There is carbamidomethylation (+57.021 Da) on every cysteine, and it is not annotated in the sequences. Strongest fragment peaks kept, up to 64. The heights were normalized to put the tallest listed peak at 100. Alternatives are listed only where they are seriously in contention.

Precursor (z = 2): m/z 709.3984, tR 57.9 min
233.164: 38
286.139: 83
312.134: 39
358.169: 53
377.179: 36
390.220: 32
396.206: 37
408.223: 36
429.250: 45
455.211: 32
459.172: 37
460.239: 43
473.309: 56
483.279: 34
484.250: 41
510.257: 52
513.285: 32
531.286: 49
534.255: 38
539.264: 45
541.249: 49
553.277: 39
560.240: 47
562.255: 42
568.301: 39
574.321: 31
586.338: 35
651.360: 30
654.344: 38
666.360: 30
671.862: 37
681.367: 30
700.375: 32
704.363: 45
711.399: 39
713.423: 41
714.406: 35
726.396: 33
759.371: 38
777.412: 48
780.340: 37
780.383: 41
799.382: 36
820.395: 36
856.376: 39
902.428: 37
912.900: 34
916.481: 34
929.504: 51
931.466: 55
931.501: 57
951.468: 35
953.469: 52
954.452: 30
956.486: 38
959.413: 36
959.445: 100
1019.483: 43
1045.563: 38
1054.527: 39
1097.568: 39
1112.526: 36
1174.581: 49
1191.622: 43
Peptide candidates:
#1 ILFLDDDIVVQK | 90%
Modified residues: none
Chemical formula: C66H108N14O20
Share of listed intensity explained: 8%
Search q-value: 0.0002
Stretches of unproven order: F3-L4, D5-I8, V9-K12
Assigned peaks:
473.309,y4
931.466,y8
1191.622,y10
1174.581,y10-NH3

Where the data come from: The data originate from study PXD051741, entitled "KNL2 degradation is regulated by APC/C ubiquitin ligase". The sample comes from Arabidopsis thaliana. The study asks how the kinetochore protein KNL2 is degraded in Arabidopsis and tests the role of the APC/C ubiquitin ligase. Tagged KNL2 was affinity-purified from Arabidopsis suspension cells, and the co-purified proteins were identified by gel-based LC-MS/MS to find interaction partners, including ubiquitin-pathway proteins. Experimental condition: extract: IgG bead affinity purification, in-gel tryptic digest. Proteolysis was carried out with trypsin. Instrument used: maXis.